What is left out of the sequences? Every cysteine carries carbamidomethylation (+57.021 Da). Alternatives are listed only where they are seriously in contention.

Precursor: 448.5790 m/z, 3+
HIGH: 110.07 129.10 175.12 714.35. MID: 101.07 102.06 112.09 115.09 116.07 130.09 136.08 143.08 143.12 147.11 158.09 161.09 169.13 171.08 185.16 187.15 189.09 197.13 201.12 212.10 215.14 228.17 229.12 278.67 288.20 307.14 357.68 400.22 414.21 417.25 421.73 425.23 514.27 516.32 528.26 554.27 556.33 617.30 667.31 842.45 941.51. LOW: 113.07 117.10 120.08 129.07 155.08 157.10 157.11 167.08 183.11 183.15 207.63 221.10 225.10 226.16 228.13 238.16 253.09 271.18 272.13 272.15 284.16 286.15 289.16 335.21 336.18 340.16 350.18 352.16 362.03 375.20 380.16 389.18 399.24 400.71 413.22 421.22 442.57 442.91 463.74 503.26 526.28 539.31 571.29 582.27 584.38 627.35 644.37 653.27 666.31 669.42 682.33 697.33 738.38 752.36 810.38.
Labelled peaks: 175.12 y1; 375.20 y3; 503.26 y4; 617.30 y5; 714.35 y6; 357.68 y6++; 842.45 y7; 421.73 y7++; 941.51 y8; 189.09 b2; 157.11 y1-H2O; 158.09 y1-NH3; 286.15 y2-H2O; 697.33 y6-NH3; 413.22 y7-NH3++; 171.08 b2-H2O; 272.13 b3-H2O; 161.09 a2; 442.57 p-H2O+++; 442.91 p-NH3+++; 340.16 PNQ internal; 101.07 immonium Q; 102.06 immonium E; 112.09 immonium R-NH3
Candidate peptides: {"TSTIVKPNQAER": "near certain"}
Modified residues: none | Calculated mass: 1342.7205 Da | Precursor error: -3.9 ppm | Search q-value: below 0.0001 | Taxon: Neurospora crassa | Measured neutral mass: 1342.715 Da | Order taken from the database: T1-S2, T3-I4, A10-E11

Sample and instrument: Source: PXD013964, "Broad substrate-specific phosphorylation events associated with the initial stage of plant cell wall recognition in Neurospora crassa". The sample derives from Neurospora crassa. Sample conditions: strain: FGSC 2489; genotype: wild type; medium: Vogel's salts, pre-grown on 2% sucrose; treatment: cellobiose; dose: 0.5%; time: 2 minute. Proteins were subjected to digestion with trypsin. Which instrument? Q Exactive.